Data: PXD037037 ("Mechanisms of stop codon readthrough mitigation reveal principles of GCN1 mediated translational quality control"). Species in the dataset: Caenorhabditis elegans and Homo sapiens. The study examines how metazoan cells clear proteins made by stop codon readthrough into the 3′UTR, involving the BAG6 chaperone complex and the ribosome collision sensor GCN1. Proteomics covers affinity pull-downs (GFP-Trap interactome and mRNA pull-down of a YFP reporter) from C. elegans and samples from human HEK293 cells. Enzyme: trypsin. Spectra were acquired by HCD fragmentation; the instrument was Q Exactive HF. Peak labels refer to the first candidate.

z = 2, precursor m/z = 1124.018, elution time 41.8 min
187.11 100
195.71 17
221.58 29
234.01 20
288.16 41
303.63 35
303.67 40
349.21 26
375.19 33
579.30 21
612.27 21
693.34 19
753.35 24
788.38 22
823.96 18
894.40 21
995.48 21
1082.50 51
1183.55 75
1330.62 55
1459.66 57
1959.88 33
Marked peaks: 349.21 (y3 +TTK), 579.30 (y5 +TE), 693.34 (y6 +N), 995.48 (y10), 1082.50 (y11 +S), 1183.55 (y12 +T), 1330.62 (y13 +F), 1459.66 (y14 +E), 1959.88 (y19), 288.16 (b2 +TK[Carboxymethyl]), 375.19 (b3 +S), 788.38 (b7)
Matches:
* TK[Carboxymethyl]SENGLEFTSSGSANTETTK [moderate]